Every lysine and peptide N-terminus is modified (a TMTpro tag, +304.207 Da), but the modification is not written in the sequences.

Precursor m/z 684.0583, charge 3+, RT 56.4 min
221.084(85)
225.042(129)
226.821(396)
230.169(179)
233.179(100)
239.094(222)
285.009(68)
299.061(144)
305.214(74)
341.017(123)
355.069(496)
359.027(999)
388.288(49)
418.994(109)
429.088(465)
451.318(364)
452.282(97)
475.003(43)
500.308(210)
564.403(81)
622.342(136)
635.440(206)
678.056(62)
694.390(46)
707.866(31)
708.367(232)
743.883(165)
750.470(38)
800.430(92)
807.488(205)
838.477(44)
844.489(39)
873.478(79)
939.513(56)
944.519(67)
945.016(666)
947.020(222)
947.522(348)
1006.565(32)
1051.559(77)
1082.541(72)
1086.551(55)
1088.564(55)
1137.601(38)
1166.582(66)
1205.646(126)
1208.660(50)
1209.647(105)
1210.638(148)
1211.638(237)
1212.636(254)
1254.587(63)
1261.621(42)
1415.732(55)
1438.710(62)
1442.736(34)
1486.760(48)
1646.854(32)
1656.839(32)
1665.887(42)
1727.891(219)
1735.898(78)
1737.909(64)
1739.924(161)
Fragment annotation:
- y1, 451.318
- b7^2, 708.367
- b3^2, 500.308
- y3, 635.440
- y5, 807.488
- b8^2, 743.883
- b5^2, 622.342
- b1, 452.282
- b9^2, 800.430
- y2, 564.403
- y7, 1051.559
- whole tag, 305.214
- y8, 1166.582
- parent-18^3, 678.056
- b7, 1415.732
- b8, 1486.760
- y4, 750.470
Putative peptide: FKDEDGDAIK (0.99)
Modifications: only the fixed ones
Chemical formula: C73[13C]21H151N15[15N]6O28
Matched intensity: 23%
Backbone bonds with an ion: 8 of 9
From protein: Uncharacterized protein (Bd3026, Q6MIW9)
Protein's organism: Bdellovibrio bacteriovorus
Observed mass: 2049.153 Da
Order not shown by the fragments: E4-D5

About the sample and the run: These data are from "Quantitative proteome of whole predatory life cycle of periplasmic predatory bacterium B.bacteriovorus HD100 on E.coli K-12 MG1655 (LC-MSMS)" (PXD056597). organism=Bdellovibrio bacteriovorus HD100. Experimental condition: strain: HD100 and K-12 MG1655; material: cell pellet; genotype: wild type; medium: Ca/HEPES buffer. Digestion enzyme: trypsin. Mass spectrometer: Orbitrap Fusion Lumos.